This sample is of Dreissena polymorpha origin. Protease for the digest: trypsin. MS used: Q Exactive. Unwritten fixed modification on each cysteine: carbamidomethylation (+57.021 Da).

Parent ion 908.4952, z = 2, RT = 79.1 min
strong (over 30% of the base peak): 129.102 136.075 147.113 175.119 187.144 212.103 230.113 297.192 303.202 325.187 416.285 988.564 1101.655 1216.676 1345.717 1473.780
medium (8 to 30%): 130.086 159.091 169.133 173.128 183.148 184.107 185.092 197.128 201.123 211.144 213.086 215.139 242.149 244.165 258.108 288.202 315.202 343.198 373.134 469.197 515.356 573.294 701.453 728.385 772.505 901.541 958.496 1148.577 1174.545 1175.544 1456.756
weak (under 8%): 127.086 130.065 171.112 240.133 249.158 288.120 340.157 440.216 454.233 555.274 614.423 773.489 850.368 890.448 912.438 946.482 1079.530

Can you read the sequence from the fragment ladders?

The neutral mass calculated from the precursor m/z 908.4952 and charge 2+ is 1814.976 Da.

Stepping through the y ions from the C-terminus, beginning from water plus a proton (19.018):
y1 147.113: +128.095 = K
y? 303.202: +156.089 = a gap, perhaps R, or G + V
y? 416.285: +113.083 = L/I
y? 515.356: +99.071 = V
y? 614.423: +99.067 = V
y? 701.453: +87.030 = S
y? 901.541: +200.088 = a gap, perhaps A + E
y? 988.564: +87.023 = S
y? 1101.655: +113.091 = L/I
y? 1216.676: +115.021 = D
y? 1345.717: +129.041 = E
y? 1473.780: +128.063 = Q
Difference between MH+ and the last y ion: 342.20 = an unresolved gap

b series | from N-terminus | start H+ (1.007):
b? 230.113: +229.106 = a gap, perhaps Q + T
b? 343.198: +113.085 = L/I

Result: <229.106>LQEDLS<200.088>SVVL<156.089>K, incomplete where a mass is shown. L is written for L/I.

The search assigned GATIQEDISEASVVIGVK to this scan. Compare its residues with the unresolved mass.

229.106 = GAT (calculated 229.106)
200.088 = EA (calculated 200.080)
156.089 = GV (calculated 156.090)
Whole peptide: calculated 1814.963 Da, measured 1814.976.

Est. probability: 90%
Identified fragments:
  129.10 y1-H2O
  130.09 y1-NH3
  147.11 y1
  171.11 internal IG
  173.13 internal IS-CO
  187.14 internal TI-CO
  197.13 internal TI-H2O
  201.12 internal IS
  212.10 b3-H2O
  215.14 internal TI
  230.11 b3
  242.15 internal IQ
  258.11 internal QE
  288.12 internal SEA
  303.20 y3
  315.20 a4
  325.19 b4-H2O
  343.20 b4
  373.13 internal QED
  416.29 y4
  454.23 b5-NH3
  515.36 y5
  614.42 y6
  701.45 y7
  728.39 y14-H2O 2+
  901.54 y9
  988.56 y10
  1101.66 y11
  1216.68 y12
  1345.72 y13
  1456.76 y14-NH3
  1473.78 y14